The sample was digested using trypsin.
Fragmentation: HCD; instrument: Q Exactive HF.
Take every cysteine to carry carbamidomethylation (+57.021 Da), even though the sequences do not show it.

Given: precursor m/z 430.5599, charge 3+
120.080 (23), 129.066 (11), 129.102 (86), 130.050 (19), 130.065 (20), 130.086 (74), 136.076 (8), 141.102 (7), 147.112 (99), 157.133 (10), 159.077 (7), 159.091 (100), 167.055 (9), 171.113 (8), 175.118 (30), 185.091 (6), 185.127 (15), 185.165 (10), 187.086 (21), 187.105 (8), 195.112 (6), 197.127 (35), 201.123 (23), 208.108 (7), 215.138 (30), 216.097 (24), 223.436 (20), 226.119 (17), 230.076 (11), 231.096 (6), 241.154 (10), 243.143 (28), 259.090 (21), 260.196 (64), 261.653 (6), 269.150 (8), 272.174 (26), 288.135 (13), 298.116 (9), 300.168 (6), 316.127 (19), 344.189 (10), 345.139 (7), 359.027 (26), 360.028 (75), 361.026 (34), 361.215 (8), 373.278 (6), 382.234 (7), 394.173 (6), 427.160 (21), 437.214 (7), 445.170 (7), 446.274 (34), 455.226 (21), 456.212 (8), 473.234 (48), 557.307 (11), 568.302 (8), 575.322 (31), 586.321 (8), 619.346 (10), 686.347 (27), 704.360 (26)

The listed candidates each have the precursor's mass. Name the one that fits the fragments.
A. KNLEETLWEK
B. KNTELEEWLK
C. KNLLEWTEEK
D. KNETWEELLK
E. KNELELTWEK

KNTELEEWLK, option B.

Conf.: 99%
Interpreted peaks: y1 = 147.11, y2 = 260.20, y3 = 446.27, y4 = 575.32, y5 = 704.36, b2 = 243.14, b3 = 344.19, b4 = 473.23, b5 = 586.32, y1-H2O = 129.10, y1-NH3 = 130.09, y4-H2O = 557.31, y5-H2O = 686.35, b2-NH3 = 226.12, b4-H2O = 455.23, b4-NH3 = 456.21, b5-H2O = 568.30, int. NT = 216.10, int. TE = 231.10, int. EE = 259.09, int. WL-CO = 272.17, int. EW-CO = 288.14, int. EW-H2O = 298.12, int. WL = 300.17, int. EW = 316.13, int. NTE = 345.14, int. EEW-H2O = 427.16, int. EEW = 445.17, W immonium = 159.09